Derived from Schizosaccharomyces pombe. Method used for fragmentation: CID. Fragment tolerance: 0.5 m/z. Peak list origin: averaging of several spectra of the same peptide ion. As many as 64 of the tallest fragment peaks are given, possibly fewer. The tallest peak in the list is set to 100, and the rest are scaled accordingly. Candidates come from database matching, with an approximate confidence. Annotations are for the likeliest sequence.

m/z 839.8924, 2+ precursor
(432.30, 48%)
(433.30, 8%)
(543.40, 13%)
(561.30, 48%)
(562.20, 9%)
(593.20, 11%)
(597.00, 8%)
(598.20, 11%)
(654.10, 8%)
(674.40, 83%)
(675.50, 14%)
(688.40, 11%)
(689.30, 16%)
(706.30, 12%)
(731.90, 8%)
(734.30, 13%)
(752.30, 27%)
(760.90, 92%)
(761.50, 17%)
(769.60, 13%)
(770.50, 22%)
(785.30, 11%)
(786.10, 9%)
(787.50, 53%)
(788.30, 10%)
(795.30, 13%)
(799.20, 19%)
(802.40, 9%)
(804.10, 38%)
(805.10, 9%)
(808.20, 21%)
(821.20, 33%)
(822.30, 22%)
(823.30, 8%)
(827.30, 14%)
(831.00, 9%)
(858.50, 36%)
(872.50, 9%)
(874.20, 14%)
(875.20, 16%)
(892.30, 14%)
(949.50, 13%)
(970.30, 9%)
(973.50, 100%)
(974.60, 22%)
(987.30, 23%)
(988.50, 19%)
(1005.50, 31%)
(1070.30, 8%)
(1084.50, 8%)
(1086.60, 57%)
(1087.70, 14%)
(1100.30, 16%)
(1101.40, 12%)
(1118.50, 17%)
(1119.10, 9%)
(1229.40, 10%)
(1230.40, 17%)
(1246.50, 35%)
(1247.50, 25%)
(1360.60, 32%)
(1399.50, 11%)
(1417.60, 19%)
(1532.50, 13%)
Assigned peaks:
y4 432.30
y4 isotope 433.30
y5 561.30
y5 isotope 562.20
b5 593.20
y6 674.40
y6 isotope 675.50
b6-NH3 689.30
b6 706.30
y13^2+ 760.90
y7 787.50
b7 821.20
b7 isotope 822.30
precursor-H2O^2+ 831.00
y8 858.50
b8-NH3 875.20
b8 892.30
y9 973.50
y9 isotope 974.60
b9-H2O 987.30
b9 1005.50
y10 1086.60
y10 isotope 1087.70
b10 1118.50
y11 1246.50
y12 1360.60
b13 1417.60
ID: SAC[Carbamidomethyl]NC[Carbamidomethyl]IDALLEGLDK
Probability correct: 99%
Alternative assignments: none
Elemental formula: C68H115N19O26S2 | Calculated monoisotopic mass: 1677.7702 Da | Explained intensity: 64% | Source protein: Probable importin subunit beta-4 (kap123, O60100) | Organism: Schizosaccharomyces pombe